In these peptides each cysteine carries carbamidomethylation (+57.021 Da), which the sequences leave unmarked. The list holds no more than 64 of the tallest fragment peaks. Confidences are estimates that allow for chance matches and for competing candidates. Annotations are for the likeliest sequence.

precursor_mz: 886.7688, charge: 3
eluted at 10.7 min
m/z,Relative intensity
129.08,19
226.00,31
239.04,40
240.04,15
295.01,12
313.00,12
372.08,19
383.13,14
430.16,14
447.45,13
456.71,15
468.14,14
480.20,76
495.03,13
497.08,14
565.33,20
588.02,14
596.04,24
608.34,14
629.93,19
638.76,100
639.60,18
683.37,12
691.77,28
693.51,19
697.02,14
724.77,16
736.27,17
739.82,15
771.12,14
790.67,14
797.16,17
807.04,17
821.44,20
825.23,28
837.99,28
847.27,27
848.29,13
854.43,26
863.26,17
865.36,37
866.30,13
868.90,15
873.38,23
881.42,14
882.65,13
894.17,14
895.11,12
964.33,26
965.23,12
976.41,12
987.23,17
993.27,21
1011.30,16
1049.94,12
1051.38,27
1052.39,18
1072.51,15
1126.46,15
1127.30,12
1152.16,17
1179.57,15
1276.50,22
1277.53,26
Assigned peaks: 638.76 (y11^2), 480.20 (y4), 239.04 (b2), 865.36 (y7), 825.23 (b7), 691.77 (b12^2), 1051.38 (y9), 964.33 (y8), 596.04 (b5), 1276.50 (y11), 1052.39 (y9 isotope), 736.27 (y6), 1011.30 (b9), 456.71 (b8^2), 1179.57 (y10), 1126.46 (b10), 608.34 (y5), 468.14 (b4), 383.13 (y3), 866.30 (y7 isotope), 1127.30 (b10 isotope), 965.23 (y8 isotope)
Potential peptides:
* THTQQTQSVDQQPQSVEQQPHVK 99%
Mods: none | Chemical formula: C110H176N36O41 | Theoretical neutral mass: 2657.2794 Da | Intensity explained: 45% | Bonds covered: 16 of 22 | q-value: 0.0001 | Protein match: HLH106 (SREBP, Q24146) | Protein positions: 62-84 | Order not fixed by the main ion series: T1-H2, T3-Q4, T6-Q7, H21-K23

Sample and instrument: The study covers Drosophila melanogaster and Homo sapiens. Recorded for this sample: strain: S2. Proteins were subjected to digestion with trypsin. These spectra were measured on Orbitrap Fusion. MS2 resolution: low (0.5 m/z tolerance).